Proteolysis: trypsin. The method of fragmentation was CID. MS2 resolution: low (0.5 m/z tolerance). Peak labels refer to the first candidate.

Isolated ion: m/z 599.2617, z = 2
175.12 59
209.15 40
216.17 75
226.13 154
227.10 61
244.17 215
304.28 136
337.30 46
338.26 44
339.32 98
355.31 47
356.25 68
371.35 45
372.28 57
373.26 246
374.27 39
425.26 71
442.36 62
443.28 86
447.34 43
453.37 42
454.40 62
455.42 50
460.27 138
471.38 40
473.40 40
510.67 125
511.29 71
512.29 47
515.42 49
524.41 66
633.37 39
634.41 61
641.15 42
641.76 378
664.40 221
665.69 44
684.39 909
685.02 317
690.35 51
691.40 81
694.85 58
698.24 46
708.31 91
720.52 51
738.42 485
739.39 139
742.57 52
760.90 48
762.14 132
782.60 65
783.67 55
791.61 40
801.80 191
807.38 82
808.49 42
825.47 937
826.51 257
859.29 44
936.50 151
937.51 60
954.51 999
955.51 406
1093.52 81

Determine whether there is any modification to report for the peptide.
No modifications to list.

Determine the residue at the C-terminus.
That is arginine (R).

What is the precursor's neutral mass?
Neutral mass: 1196.509 Da; formula: (m/z − 1.00728) × 2.

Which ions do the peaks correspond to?
y1 175.12 | a2 216.17 | b2-H2O 226.13 | b2 244.17 | y2 304.28 | b3-H2O 355.31 | b3-NH3 356.25 | b3 373.26 | b3 iso1 374.27 | b4-H2O 442.36 | b4-NH3 443.28 | b4 460.27 | b6-H2O 690.35 | b6-NH3 691.40 | b6 708.31 | y5-H2O 720.52 | y5 738.42 | y5 iso1 739.39 | y6-H2O 807.38 | y6 825.47 | y6 iso1 826.51 | y7-H2O 936.50 | y7 954.51 | y7 iso1 955.51

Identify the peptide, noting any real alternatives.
{"NEESFTWER": 0.99}